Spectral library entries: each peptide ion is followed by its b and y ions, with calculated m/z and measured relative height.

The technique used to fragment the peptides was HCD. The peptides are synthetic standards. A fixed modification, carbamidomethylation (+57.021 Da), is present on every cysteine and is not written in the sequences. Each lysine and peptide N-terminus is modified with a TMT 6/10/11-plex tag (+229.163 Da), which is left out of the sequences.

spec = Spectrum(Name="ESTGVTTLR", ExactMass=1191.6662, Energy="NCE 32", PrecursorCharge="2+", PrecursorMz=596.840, mz_array=np.array([175.119, 288.203, 359.213, 389.251, 446.245, 490.298, 547.292, 589.367, 604.314, 646.388, 703.382, 747.436, 804.430, 834.468, 905.478, 1018.562]), intensity_array=np.array([100, 10, 45, 6, 14, 7, 10, 4, 27, 13, 48, 16, 41, 62, 51, 30]), label=["y1", "y2", "b1", "y3", "b2", "y4", "b3", "y5", "b4", "y6", "b5", "y7", "b6", "y8", "b7", "b8"])

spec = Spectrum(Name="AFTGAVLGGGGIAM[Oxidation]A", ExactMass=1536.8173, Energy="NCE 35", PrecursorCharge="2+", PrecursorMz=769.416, mz_array=np.array([237.090, 301.207, 308.127, 448.276, 549.323, 606.345, 677.382, 776.450, 889.534, 946.556, 1003.577, 1060.599, 1117.620, 1230.704]), intensity_array=np.array([44, 14, 25, 12, 9, 11, 73, 100, 40, 16, 7, 10, 67, 8]), label=["y2", "b1", "y3", "b2", "b3", "b4", "b5", "b6", "b7", "b8", "b9", "b10", "b11", "b12"])

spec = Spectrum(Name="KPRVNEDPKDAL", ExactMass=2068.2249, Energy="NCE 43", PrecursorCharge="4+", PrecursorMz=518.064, mz_array=np.array([132.102, 203.139, 280.866, 294.218, 351.903, 394.917, 420.795, 433.259, 465.610, 470.329, 527.350, 584.696, 587.428, 591.872, 623.038, 646.717, 649.385, 675.424, 697.911, 741.909, 772.477]), intensity_array=np.array([19, 6, 6, 15, 4, 8, 3, 100, 3, 2, 5, 7, 5, 8, 29, 3, 57, 5, 3, 1, 18]), label=["y1", "y2", "b3^3", "b1^2", "b5^3", "b6^3", "b3^2", "b7^3", "b8^3", "b4^2", "b5^2", "b9^3", "b1", "b6^2", "b10^3", "b11^3", "b7^2", "y4", "b8^2", "y11^2", "y5"])

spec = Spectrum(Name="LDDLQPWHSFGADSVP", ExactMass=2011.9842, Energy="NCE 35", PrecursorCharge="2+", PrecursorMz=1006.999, mz_array=np.array([116.071, 343.254, 458.281, 573.308, 617.825, 661.341, 686.392, 734.875, 763.385, 798.904, 814.451, 856.418, 899.934, 911.504, 1097.583, 1234.642]), intensity_array=np.array([3, 9, 12, 47, 25, 29, 22, 5, 16, 13, 100, 22, 11, 9, 30, 5]), label=["y1", "b1", "b2", "b3", "b8^2", "b9^2", "b4", "b10^2", "b11^2", "b12^2", "b5", "b13^2", "b14^2", "b6", "b7", "b8"])

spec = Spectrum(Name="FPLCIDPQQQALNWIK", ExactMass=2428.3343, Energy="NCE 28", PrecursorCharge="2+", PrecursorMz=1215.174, mz_array=np.array([376.276, 377.239, 489.360, 789.482, 860.490, 975.517, 1027.059, 1454.832]), intensity_array=np.array([38, 50, 12, 12, 12, 100, 38, 50]), label=["y1", "b1", "y2", "y4", "b5", "b6", "y15^2", "y10"])